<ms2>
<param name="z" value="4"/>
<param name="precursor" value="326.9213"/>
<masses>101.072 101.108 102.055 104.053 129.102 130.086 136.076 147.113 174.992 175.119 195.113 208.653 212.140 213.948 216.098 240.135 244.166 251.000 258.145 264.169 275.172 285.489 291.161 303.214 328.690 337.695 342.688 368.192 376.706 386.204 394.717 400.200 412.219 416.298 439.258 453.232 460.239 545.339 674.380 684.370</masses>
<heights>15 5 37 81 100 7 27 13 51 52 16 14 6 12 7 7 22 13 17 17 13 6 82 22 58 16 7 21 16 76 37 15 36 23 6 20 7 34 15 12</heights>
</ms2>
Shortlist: {"KEQMNEELKR": "firm"}
Formula: C53H93N17O19S
Precursor error: +0.5 ppm
Backbone bonds with an ion: 8 of 9
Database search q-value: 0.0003
Protein match: Potassium voltage-gated channel subfamily B member 1 (Kcnb1, Q03717)
Neutral mass: 1303.656 Da
Residues whose order the peaks leave open: K1-E2
Peak annotations: 101.072 [Imm-Q] | 101.108 [a1] | 102.055 [Imm-E] | 104.053 [Imm-M] | 175.119 [y1] | 208.653 [y3^2] | 240.135 [b2-H2O] | 258.145 [b2] | 264.169 [y4-H2O^2] | 303.214 [y2] | 328.690 [y5-H2O^2] | 337.695 [y5^2] | 368.192 [b3-H2O] | 386.204 [b3] | 394.717 [y6^2] | 416.298 [y3] | 460.239 [y7^2] | 545.339 [y4] | 674.380 [y5]

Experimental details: The sample comes from Mus musculus. Sample conditions: material: brain. The enzyme used for digestion was trypsin. Instrument | Q Exactive.